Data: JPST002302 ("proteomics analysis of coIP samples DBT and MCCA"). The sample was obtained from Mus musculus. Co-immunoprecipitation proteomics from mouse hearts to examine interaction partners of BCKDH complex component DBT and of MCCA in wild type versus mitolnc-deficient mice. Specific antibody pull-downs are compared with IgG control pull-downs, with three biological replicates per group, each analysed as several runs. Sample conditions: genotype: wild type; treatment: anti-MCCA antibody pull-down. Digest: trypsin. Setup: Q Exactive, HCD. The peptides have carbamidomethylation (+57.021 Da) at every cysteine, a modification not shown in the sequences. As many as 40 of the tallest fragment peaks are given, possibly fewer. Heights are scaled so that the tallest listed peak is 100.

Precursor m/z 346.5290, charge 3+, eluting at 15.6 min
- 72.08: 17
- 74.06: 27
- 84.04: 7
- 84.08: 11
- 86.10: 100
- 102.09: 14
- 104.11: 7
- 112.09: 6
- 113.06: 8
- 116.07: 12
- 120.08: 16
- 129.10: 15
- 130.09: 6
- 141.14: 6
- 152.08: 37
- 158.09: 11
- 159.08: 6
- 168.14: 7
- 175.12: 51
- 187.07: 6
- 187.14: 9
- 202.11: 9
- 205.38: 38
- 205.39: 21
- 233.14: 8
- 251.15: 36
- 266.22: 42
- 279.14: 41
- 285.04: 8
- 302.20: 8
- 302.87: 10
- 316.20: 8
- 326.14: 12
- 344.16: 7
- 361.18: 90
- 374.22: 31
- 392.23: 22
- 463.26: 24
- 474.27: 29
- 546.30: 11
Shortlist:
- (+42.01)-HVLATLGER (tentative, 55%)
Identified fragments: 72.08: V immonium; 74.06: T immonium; 84.04: E-H2O immonium; 86.10: L/I immonium; 112.09: R-NH3 immonium; 152.08: a1; 158.09: y1-NH3; 159.08: int(GE-CO); 175.12: y1; 187.07: int(GE); 251.15: a2; 279.14: b2; 344.16: y3-NH3; 361.18: y3; 374.22: b3-H2O; 392.23: b3; 463.26: b4; 474.27: y4; 546.30: b5-H2O